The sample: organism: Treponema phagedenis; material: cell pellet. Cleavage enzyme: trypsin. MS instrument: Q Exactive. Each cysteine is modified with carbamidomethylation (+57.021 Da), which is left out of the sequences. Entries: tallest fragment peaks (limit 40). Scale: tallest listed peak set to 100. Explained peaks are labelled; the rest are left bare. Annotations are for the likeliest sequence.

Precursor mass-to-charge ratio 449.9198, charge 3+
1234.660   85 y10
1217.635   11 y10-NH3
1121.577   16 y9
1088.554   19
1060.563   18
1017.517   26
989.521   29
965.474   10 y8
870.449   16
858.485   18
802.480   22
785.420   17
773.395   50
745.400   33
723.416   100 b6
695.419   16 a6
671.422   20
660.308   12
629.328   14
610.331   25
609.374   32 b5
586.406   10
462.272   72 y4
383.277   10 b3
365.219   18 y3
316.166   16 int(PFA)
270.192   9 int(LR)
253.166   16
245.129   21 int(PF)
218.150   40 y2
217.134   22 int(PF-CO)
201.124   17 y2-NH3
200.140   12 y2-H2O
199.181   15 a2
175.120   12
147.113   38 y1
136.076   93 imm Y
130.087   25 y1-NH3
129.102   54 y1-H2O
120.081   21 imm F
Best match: ILRPENYPFAK, probability 99%
Elemental formula: C64H98N16O16
Calculated mass: 1346.7347 Da
Precursor mass error: +2.1 ppm
Matched intensity: 68%
Stretches of unproven order: P4-E5